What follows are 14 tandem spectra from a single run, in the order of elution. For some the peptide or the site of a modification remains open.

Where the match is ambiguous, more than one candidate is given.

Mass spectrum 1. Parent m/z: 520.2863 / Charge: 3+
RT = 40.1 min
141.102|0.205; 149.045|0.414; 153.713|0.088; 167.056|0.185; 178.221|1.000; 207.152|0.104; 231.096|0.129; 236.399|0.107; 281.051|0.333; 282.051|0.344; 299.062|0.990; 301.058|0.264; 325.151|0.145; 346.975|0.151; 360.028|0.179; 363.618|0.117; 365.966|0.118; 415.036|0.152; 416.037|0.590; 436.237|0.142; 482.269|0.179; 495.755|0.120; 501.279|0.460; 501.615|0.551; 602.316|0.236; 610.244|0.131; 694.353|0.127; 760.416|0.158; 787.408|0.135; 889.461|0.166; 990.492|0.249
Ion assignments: y6 760.416; y7 889.461; y8 990.492; y8++ 495.755; y10++ 602.316; y7-H2O++ 436.237
Hits:
#1 K[+114.0429]LNVTEQEKIDK (90%)
Share of listed intensity explained: 13%
Bonds covered: 4 of 11

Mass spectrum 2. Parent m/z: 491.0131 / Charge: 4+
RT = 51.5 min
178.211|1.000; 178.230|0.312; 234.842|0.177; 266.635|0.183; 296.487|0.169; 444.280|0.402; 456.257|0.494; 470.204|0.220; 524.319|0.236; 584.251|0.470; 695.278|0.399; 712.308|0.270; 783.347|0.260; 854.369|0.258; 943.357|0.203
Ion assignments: y3 470.204; y4 584.251; y5 712.308; y6 783.347; y5-NH3 695.278; internal PK[+114.0429]IA 524.319
Hits:
#1 QKLDPK[+114.0429]IAVAAQNC[+57.0215]YK (45%)
#2 QK[+114.0429]LDPKIAVAAQNC[+57.0215]YK (45%)

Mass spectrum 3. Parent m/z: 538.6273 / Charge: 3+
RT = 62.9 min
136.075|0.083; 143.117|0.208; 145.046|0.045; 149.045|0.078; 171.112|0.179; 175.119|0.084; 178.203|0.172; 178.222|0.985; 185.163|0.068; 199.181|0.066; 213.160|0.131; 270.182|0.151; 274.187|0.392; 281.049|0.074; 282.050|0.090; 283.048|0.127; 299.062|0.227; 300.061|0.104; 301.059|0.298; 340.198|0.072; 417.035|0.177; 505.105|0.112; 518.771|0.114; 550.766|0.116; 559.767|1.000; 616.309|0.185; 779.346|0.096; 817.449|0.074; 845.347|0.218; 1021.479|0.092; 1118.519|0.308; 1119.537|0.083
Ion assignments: y1 175.119; y2 274.187; y6 779.346; y7 1021.479; y8 1118.519; y8++ 559.767; y9++ 616.309; b2 171.112; b3 270.182; y8-H2O++ 550.766; a2 143.117; internal LV-CO 185.163; internal LV 213.160; internal PK[+114.0429] 340.198; internal PK[+114.0429]TEC[+57.0215]D 845.347
Hits:
#1 GLVLLPK[+114.0429]TEC[+57.0215]DVR (99%)
Share of listed intensity explained: 53%
Bonds covered: 8 of 12

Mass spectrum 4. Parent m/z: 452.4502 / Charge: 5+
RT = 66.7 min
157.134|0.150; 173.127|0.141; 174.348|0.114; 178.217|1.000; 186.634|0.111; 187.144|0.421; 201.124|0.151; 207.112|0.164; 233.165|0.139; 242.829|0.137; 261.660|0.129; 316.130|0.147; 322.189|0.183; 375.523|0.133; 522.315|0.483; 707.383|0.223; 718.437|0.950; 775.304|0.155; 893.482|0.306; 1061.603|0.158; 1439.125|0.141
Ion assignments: y4 522.315; y4++ 261.660; y6 718.437; y8 1061.603; internal LAH 322.189
Hits:
#1 AALAHPFFQDVTK[+114.0429]PVPHLR (60%)

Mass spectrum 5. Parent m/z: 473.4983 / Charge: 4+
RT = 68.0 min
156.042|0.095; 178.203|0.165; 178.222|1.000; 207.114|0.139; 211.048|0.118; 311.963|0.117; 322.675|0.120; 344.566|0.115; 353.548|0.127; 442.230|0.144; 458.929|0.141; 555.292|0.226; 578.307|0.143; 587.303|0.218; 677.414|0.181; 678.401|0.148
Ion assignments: y4 677.414; y8++ 587.303; b4 442.230; y8-H2O++ 578.307
Hits:
#1 VLNDYLEETHLK[+114.0429]FR (60%)

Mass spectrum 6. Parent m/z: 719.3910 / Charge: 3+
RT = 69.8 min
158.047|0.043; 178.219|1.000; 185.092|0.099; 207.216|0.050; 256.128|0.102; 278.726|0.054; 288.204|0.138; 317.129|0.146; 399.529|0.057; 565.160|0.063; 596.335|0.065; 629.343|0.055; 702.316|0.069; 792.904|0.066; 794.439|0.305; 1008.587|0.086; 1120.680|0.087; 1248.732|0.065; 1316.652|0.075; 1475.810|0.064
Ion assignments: y2 288.204; y15++ 794.439; b2 185.092; b3 256.128
Hits:
#1 [+42.0106]-AAAAK[+114.0429]PNNLSLVVHGPGDLR (60%)

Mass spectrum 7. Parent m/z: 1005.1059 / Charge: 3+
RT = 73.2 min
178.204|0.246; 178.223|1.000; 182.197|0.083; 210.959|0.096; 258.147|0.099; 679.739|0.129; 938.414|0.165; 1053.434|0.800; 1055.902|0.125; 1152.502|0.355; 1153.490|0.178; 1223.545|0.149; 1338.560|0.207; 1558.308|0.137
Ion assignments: y8 938.414; y9 1053.434; y10 1152.502; y11 1223.545; y12 1338.560; y2-H2O 258.147
Hits:
#1 AVIK[+114.0429]NADMSEDMQQDAVDC[+57.0215]ATQAMEK (60%)

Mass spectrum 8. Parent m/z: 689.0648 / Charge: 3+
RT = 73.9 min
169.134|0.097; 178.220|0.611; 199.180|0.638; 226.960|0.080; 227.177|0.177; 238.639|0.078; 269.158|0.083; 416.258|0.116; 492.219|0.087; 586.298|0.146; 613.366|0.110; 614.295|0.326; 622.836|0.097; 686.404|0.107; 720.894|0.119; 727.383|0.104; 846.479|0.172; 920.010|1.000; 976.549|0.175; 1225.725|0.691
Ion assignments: y10 1225.725; y10++ 613.366; y14++ 846.479; y15++ 920.010; y16++ 976.549; b2 227.177; b6 727.383; a2 199.180
Hits:
#1 IIFSEHLPLSK[+114.0429]LQQGIK (70%)
#2 IIFSEHLPLSKLQQGIK[+114.0429] (20%)

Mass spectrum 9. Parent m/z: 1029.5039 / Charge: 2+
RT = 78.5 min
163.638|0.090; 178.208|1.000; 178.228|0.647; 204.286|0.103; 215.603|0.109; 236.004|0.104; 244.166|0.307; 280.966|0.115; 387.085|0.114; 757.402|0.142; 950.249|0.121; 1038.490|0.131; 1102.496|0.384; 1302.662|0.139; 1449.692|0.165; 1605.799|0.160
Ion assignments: y2 244.166; y7 757.402; y12 1449.692; y14 1605.799
Hits:
#1 AAYFGVYDTAK[+114.0429]GMLPDPK (60%)

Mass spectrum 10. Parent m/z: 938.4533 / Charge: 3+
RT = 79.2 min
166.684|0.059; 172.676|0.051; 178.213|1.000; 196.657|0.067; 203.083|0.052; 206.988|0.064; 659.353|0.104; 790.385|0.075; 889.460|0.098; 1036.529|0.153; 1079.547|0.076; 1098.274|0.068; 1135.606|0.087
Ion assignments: y6 659.353; y8 889.460; y9 1036.529; y10 1135.606
Hits:
#1 RLDEC[+57.0215]EEAFQGTK[+114.0429]VFVMPNGMLK (60%)

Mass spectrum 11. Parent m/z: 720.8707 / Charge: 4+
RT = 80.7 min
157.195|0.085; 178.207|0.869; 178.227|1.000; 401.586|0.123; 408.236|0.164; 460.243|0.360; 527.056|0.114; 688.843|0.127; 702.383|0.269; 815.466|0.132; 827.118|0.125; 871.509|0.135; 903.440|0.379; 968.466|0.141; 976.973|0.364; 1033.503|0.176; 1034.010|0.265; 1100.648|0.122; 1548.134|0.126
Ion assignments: y4 460.243; y5 702.383; y6 815.466; y6++ 408.236; b16++ 903.440; b17++ 976.973; b18++ 1033.503; b17-NH3++ 968.466; b18++ iso1 1034.010
Hits:
#1 KSLPEEDVAEIQHAEEFLIK[+114.0429]PESK (60%)

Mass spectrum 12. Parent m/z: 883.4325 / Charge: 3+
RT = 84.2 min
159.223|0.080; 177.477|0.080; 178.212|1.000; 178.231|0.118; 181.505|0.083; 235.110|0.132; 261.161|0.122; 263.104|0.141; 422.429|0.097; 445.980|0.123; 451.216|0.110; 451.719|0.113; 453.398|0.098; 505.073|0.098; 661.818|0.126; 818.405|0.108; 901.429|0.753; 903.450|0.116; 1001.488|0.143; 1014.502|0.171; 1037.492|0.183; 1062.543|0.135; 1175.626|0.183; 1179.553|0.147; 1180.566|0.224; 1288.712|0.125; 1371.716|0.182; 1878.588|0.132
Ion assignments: y8 901.429; y8++ 451.216; y9 1014.502; y12 1371.716; y17++ 1001.488; b2 263.104; a2 235.110; y8++ iso1 451.719
Hits:
#1 DFAK[+114.0429]AVFSHC[+57.0215]PFLLPQGEDVEK (60%)

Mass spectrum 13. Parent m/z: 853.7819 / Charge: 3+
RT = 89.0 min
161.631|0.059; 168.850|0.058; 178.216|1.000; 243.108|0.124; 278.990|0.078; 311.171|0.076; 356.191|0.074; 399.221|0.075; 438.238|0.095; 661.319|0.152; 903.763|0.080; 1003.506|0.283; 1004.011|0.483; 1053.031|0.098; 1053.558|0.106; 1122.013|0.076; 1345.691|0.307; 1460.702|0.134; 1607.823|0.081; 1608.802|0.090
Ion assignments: y11 1345.691; y12 1460.702; y17++ 1003.506; y18++ 1053.031; b3 243.108; b4 356.191; b5-NH3 438.238; internal PSTI 399.221; internal PSTIFD 661.319; y17++ iso1 1004.011
Hits:
#1 ANGIVVPSTIFDPSELQDLSSK[+114.0429]K (85%)
#2 ANGIVVPSTIFDPSELQDLSSKK[+114.0429] (5%)
Share of listed intensity explained: 52%
Bonds covered: 6 of 22

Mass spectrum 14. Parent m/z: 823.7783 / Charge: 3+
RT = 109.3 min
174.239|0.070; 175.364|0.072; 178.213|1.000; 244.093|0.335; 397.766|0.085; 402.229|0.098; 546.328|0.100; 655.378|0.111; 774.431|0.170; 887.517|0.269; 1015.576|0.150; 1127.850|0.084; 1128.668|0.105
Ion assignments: y6 546.328; y8 774.431; y9 887.517; y10 1015.576; y11 1128.668; b2 244.093
Hits:
#1 DQLDIAK[+114.0429]DISQLQIDLTGALGK (90%)
Share of listed intensity explained: 43%
Bonds covered: 6 of 21

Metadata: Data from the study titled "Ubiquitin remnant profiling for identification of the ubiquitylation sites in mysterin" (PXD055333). The sample was obtained from Homo sapiens. Conditions of this sample: strain: HEK293T; material: cells; extract: K-ε-GG ubiquitin remnant peptide enrichment. Proteolysis: trypsin. For these measurements the instrument was Orbitrap Fusion Lumos and fragmentation was done by HCD.